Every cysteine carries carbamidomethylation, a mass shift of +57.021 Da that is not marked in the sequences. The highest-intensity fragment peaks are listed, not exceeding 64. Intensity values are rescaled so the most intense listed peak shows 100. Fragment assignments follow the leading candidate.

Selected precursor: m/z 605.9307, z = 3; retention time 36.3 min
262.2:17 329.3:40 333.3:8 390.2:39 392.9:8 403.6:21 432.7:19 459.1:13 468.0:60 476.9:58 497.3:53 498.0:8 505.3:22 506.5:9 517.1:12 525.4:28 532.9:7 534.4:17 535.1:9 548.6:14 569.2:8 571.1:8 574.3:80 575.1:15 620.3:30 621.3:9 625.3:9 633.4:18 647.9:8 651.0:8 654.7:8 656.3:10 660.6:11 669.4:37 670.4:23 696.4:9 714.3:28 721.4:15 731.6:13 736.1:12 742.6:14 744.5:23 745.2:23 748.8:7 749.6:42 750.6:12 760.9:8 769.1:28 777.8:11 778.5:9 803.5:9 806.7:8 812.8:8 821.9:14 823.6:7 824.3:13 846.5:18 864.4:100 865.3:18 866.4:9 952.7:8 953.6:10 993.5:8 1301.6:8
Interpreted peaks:
* 864.4 = y8
* 574.3 = y11^2
* 468.0 = b10-H2O^2
* 476.9 = b10^2
* 497.3 = b5 or y9^2
* 329.3 = b3
* 390.2 = y4
* 669.4 = b7
* 620.3 = y6
* 714.3 = b14^2
* 744.5 = y15^2
* 505.3 = y5
* 432.7 = y8^2
* 865.3 = y8 isotope
* 262.2 = y2
* 534.4 = b11^2
* 742.6 = b15^2
* 777.8 = b16^2
* 660.6 = y13^2
* 656.3 = b13^2
* 621.3 = y6 isotope
* 506.5 = y5 isotope
* 333.3 = y3
* 993.5 = y9
* 1301.6 = y13-H2O
* 823.6 = b9
Rank 1: RATPADGPGEDEDDGASR - high
Theoretical neutral mass: 1814.7667 Da
Precursor error: +2.0 ppm
Intensity explained: 60%
Bond coverage: 11 of 17
Order not fixed by the main ion series: R1-T3, P4-A5, D6-G7, P8-G9, S17-R18

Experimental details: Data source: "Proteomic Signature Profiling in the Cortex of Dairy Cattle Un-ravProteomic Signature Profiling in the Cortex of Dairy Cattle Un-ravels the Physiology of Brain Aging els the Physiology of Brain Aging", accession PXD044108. Organism: Bos taurus. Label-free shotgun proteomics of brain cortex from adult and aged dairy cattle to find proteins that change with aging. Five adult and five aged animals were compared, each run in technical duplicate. Experimental condition: material: brain cortex; health: healthy; treatment: adult (7-12 years). Peptides were generated by digestion with trypsin. Instrument and fragmentation method: LTQ Orbitrap, CID. Fragment tolerance: 0.5 m/z.